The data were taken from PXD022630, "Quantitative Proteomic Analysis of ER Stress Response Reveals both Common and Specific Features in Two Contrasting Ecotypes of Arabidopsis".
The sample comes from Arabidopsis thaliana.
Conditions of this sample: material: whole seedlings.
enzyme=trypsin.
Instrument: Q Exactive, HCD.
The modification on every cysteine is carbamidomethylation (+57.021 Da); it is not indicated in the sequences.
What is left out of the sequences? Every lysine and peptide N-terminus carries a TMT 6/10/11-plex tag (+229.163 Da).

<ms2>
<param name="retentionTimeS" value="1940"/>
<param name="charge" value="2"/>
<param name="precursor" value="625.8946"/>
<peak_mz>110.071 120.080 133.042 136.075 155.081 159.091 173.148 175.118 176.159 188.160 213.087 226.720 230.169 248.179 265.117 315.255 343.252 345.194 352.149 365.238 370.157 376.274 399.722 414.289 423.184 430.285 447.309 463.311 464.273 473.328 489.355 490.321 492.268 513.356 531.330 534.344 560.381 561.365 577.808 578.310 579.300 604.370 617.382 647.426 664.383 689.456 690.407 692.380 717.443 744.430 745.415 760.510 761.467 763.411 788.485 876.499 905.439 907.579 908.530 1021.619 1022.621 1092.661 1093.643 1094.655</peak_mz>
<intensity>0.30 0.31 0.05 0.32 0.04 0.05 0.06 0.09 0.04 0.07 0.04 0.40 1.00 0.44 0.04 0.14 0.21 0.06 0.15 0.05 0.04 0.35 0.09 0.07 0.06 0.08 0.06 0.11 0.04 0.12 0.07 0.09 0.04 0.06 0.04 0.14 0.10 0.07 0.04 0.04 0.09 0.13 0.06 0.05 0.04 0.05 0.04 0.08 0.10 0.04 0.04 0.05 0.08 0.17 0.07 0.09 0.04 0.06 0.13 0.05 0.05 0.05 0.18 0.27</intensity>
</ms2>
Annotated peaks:
immonium F	120.080
whole tag	230.169
a1	315.255
b1	343.252
y1	376.274
y2	463.311
b2	490.321
y3	534.344
b3	604.370
precursor-NH3++	617.382
y4	647.426
a4	689.456
b4	717.443
y5-NH3	744.430
y5	761.467
b5	788.485
y6	908.530
Peptide call: LFNLASK (90%); alternatively IFNLASK (10%)
Formula: C53[13C]8H101N11[15N]2O14
Theoretical neutral mass: 1249.7800 Da
Mass error: -4.3 ppm
Bond coverage: 6 of 6
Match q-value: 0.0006